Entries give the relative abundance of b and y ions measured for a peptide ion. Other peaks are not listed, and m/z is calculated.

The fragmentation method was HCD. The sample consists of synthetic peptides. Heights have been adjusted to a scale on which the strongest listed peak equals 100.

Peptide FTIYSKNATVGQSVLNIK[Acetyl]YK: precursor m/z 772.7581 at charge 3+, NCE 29
147.113 14 <y1>
249.123 46 <b2>
310.176 21 <y2>
362.207 9 <b3>
480.282 41 <y3>
525.271 6 <b4>
591.811 3 <b11++>
593.366 19 <y4>
655.841 4 <b12++>
699.357 10 <b13++>
707.409 55 <y5>
740.398 3 <b6>
820.493 100 <y6>
852.986 3 <y15++>
854.441 4 <b7>
896.502 13 <y16++>
919.561 37 <y7>
925.478 7 <b8>
978.033 15 <y17++>
1006.593 61 <y8>
1026.526 20 <b9>
1034.575 11 <y18++>
1085.099 3 <y19++>
1125.594 12 <b10>
1134.652 10 <y9>
1182.615 4 <b11>
1191.673 33 <y10>
1290.742 6 <y11>

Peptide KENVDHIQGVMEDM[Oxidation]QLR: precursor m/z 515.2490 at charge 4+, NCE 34
175.119 82 <y1>
258.145 2 <b2>
282.152 7 <y4++>
288.203 42 <y2>
339.666 6 <y5++>
362.175 23 <b6++>
372.188 5 <b3>
416.262 51 <y3>
418.717 7 <b7++>
471.256 4 <b4>
482.746 27 <b8++>
511.257 100 <b9++>
560.791 63 <b10++>
563.297 19 <y4>
586.283 11 <b5>
626.311 18 <b11++>
678.324 24 <y5>
690.832 7 <b12++>
723.342 26 <b6>
748.346 13 <b13++>
807.367 10 <y6>
836.426 15 <b7>
1021.506 5 <b9>
1120.575 5 <b10>

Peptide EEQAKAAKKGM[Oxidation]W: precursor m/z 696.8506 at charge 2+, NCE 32
205.097 7 <y1>
259.092 9 <b2>
352.133 13 <y2>
387.151 27 <b3>
458.188 14 <b4>
503.779 10 <y9++>
537.249 19 <y4>
567.808 23 <y10++>
594.806 25 <b11++>
632.329 10 <y11++>
657.320 17 <b6>
665.344 100 <y5>
728.357 11 <b7>
736.381 20 <y6>
807.418 61 <y7>
856.452 7 <b8>
935.513 32 <y8>
984.547 13 <b9>
1006.550 22 <y9>
1041.569 6 <b10>

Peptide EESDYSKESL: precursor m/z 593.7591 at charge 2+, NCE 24
132.102 37 <y1>
219.134 47 <y2>
259.092 47 <b2>
346.124 4 <b3>
348.177 6 <y3>
363.687 3 <y6++>
421.201 1 <y7++>
461.151 5 <b4>
464.717 19 <y8++>
476.271 27 <y4>
484.696 1 <b8++>
528.212 6 <b9++>
529.238 3 <y9++>
563.304 100 <y5>
624.215 5 <b5>
711.247 2 <b6>
726.367 57 <y6>
839.342 2 <b7>
841.394 28 <y7>
928.426 86 <y8>
968.384 10 <b8>
1055.416 10 <b9>
1057.468 2 <y9>

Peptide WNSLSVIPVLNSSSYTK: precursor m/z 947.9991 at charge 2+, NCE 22
248.160 1 <y2>
301.130 10 <b2>
388.162 9 <b3>
501.246 6 <b4>
588.278 4 <b5>
672.320 2 <y6>
687.346 12 <b6>
754.422 2 <y14++>
786.363 5 <y7>
797.938 1 <y15++>
800.430 16 <b7>
899.447 5 <y8>
996.551 1 <b9>
998.515 1 <y9>
1095.568 100 <y10>
1208.652 26 <y11>
1307.721 8 <y12>
1394.753 14 <y13>
1507.837 2 <y14>
1594.869 4 <y15>

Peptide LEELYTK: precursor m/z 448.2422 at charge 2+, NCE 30
147.113 27 <y1>
243.134 51 <b2>
248.160 49 <y2>
372.177 23 <b3>
411.224 40 <y3>
524.308 24 <y4>
653.350 99 <y5>
782.393 100 <y6>

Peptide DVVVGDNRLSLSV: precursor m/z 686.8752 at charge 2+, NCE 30
118.086 6 <y1>
205.118 36 <y2>
215.103 84 <b2>
314.171 81 <b3>
318.202 2 <y3>
405.234 2 <y4>
413.239 8 <b4>
470.261 2 <b5>
530.293 4 <y10++>
579.828 1 <y11++>
674.420 1 <y6>
788.462 21 <y7>
903.489 11 <y8>
960.511 100 <y9>
968.516 5 <b9>
1055.548 9 <b10>
1059.579 65 <y10>
1158.648 16 <y11>
1168.632 17 <b11>
1255.664 2 <b12>

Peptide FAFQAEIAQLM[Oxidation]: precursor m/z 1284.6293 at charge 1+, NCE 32
166.053 38 <y1>
219.113 49 <b2>
279.137 81 <y2>
366.181 26 <b3>
407.196 24 <y3>
478.233 28 <y4>
494.240 43 <b4>
565.277 63 <b5>
591.317 15 <y5>
694.320 100 <b6>
807.404 36 <b7>
878.441 26 <b8>
1006.499 14 <b9>
1119.583 6 <b10>

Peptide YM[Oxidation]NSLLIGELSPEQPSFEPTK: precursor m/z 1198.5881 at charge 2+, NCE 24
147.113 2 <y1>
311.106 9 <b2>
345.213 32 <y3>
425.149 8 <b3>
474.256 9 <y4>
512.181 11 <b4>
621.324 3 <y5>
625.265 17 <b5>
708.356 2 <y6>
738.349 37 <b6>
805.409 54 <y7>
851.433 38 <b7>
908.455 6 <b8>
933.468 8 <y8>
1037.497 17 <b9>
1062.510 1 <y9>
1150.581 20 <b10>
1159.563 85 <y10>
1237.613 24 <b11>
1246.595 63 <y11>
1359.679 25 <y12>
1463.709 2 <b13>
1488.722 12 <y13>
1545.743 100 <y14>
1591.767 10 <b14>
1658.827 33 <y15>
1771.911 18 <y16>
1884.995 4 <y17>
1922.920 1 <b17>
1972.027 1 <y18>

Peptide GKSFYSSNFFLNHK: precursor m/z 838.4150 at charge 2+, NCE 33
147.113 17 <y1>
186.124 100 <b2>
273.156 27 <b3>
284.172 43 <y2>
398.215 41 <y3>
420.224 21 <b4>
511.299 23 <y4>
583.287 11 <b5>
658.367 28 <y5>
670.320 10 <b6>
805.436 19 <y6>
919.478 16 <y7>
1006.510 37 <y8>
1093.542 69 <y9>
1256.606 44 <y10>
1403.674 23 <y11>
1490.706 29 <y12>

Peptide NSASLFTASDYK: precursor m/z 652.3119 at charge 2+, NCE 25
147.113 5 <y1>
202.082 64 <b2>
273.119 38 <b3>
310.176 15 <y2>
360.151 17 <b4>
425.203 6 <y3>
473.235 6 <b5>
512.235 14 <y4>
516.256 1 <y9++>
551.774 1 <y10++>
583.272 19 <y5>
620.304 3 <b6>
684.320 51 <y6>
721.352 1 <b7>
831.388 100 <y7>
944.472 39 <y8>
1031.504 91 <y9>
1102.542 53 <y10>
1189.573 4 <y11>

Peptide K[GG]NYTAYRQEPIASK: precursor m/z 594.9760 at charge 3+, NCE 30
147.113 19 <y1>
234.145 31 <y2>
305.182 19 <y3>
357.188 8 <b2>
418.266 1 <y4>
464.764 4 <y8++>
506.254 1 <b7++>
515.319 18 <y5>
520.251 6 <b3>
546.296 8 <y9++>
570.283 22 <b8++>
581.814 16 <y10++>
621.299 3 <b4>
632.338 49 <y11++>
634.805 15 <b9++>
644.361 2 <y6>
683.331 10 <b10++>
692.336 2 <b5>
713.870 100 <y12++>
739.873 6 <b11++>
770.891 74 <y13++>
775.392 7 <b12++>
818.908 2 <b13++>
928.521 1 <y8>
1162.621 1 <y10>
1263.669 1 <y11>
1268.602 2 <b9>